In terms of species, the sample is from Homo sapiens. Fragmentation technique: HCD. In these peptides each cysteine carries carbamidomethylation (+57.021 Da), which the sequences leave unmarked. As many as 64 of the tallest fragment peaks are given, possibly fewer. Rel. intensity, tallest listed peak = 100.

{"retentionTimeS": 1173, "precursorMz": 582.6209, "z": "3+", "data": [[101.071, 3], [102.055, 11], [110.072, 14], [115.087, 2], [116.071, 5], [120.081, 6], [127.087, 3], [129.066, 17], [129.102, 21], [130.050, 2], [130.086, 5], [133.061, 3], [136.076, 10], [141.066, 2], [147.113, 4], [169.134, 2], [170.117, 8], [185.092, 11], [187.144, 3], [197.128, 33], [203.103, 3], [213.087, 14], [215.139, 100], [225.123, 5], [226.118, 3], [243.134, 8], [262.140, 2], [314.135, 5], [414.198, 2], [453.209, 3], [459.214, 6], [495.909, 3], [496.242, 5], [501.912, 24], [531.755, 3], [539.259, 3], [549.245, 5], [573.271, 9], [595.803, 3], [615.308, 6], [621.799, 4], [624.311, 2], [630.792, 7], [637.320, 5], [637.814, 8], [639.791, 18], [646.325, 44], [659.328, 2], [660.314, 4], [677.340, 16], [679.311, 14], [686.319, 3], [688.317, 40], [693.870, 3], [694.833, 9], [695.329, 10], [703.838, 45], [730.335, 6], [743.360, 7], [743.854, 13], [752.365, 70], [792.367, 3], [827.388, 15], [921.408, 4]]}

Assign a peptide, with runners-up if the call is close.
EIPDTLREDQMRDK
Est. probability: 99%
Alternatives: none

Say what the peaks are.
immonium Q = 101.071; a1 = 102.055; y1-H2O = 129.102; y1-NH3 = 130.086; y1 = 147.113; internal PD-CO = 185.092; internal PD = 213.087; a2 = 215.139; b2-H2O = 225.123; b2 = 243.134; y2 = 262.140; internal PDT = 314.135; y12^3 = 501.912; y8^2 = 539.259; y9^2 = 595.803; y10-H2O^2 = 637.320; y10-NH3^2 = 637.814; y10^2 = 646.325; y5-H2O = 659.328; y5-NH3 = 660.314; y5 = 677.340; y11-H2O^2 = 694.833; y11-NH3^2 = 695.329; y11^2 = 703.838; y12-H2O^2 = 743.360; y12-NH3^2 = 743.854; y12^2 = 752.365; y6 = 792.367; y7 = 921.408